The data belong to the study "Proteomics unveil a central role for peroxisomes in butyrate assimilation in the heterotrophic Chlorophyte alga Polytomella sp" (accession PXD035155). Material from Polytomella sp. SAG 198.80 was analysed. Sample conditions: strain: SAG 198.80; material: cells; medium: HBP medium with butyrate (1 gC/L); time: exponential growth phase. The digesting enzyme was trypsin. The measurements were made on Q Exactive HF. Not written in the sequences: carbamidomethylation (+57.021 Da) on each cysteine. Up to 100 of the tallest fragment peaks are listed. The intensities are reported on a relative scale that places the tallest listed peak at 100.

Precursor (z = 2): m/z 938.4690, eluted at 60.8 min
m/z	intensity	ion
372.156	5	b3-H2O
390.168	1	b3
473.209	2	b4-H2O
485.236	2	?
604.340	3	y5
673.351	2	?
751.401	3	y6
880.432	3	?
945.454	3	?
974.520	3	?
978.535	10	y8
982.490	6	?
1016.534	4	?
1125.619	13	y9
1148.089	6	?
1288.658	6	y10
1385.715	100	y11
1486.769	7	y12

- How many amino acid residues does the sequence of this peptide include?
  15 residues.

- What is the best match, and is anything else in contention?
  ELM[+15.9949]TPYFNLFQSLTR
Confidence: near certain

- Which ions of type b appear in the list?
  b3.

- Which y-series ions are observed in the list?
  y5, y6, y8, y9, y10, y11 and y12.

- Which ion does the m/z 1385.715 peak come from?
  You are looking at y11 at m/z 1385.715, which corresponds to the last 11 residues (PYFNLFQSLTR), charge 1+.

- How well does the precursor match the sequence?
  The expected m/z is 938.4691, making the error -0.1 ppm.